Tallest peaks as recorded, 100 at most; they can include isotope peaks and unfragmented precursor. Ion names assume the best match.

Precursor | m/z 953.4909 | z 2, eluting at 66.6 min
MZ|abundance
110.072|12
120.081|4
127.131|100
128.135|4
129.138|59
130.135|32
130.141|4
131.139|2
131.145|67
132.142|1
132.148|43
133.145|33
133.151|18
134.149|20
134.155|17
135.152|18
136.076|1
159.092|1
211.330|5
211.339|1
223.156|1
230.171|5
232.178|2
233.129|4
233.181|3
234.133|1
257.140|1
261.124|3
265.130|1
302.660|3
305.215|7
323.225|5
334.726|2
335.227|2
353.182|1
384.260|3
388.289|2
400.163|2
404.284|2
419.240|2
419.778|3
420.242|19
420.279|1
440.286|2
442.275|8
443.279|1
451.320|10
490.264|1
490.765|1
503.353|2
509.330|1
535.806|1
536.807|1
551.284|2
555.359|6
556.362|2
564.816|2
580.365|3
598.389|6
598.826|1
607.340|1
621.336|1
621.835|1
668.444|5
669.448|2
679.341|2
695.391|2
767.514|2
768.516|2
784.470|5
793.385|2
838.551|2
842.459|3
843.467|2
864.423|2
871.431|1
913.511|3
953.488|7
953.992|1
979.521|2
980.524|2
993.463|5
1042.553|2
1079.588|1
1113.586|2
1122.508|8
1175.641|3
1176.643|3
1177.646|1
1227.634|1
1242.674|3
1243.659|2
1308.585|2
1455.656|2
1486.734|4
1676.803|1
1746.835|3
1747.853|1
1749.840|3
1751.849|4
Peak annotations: 451.32 y1, 598.39 y2, 784.47 y3, 913.51 y4, 1042.55 y5, 1113.59 y6, 1227.63 y7, 1486.73 y9, 420.24 b1, 551.28 b2, 679.34 b3, 793.39 b4, 864.42 b5, 993.46 b6, 1122.51 b7, 1308.59 b8, 1455.66 b9, 953.49 precursor 2+, 120.08 immonium F, 159.09 immonium W, 305.22 intact tag, 127.13 reporter, 128.14 reporter, 129.14 reporter, 130.14 reporter, 130.14 reporter, 131.14 reporter, 131.15 reporter, 132.14 reporter, 132.15 reporter, 133.15 reporter, 133.15 reporter, 134.15 reporter, 134.16 reporter, 135.15 reporter, 953.99 precursor 2+ 13C
Peptide: (+304.21)-N(+0.98)MQNAEEWFK(+304.21)
Assignment confidence: very high
PTMs: a TMTpro tag on the N-terminus, deamidation on N1 and a TMTpro tag on K10
Chemical formula: C73[13C]14H130N16[15N]4O25S
Precursor error: +4.4 ppm
Explained intensity: 77%
Backbone bonds with an ion: 9 of 9
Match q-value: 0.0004
From protein: Neurofilament light polypeptide (Nefl, P08551)
Residues: 273-282
Residues whose order the peaks leave open: none

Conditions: The origin of the sample is Mus musculus. The sample: material: whole brain. The proteins underwent trypsin digestion. Spectra were recorded on Q Exactive HF-X using HCD fragmentation.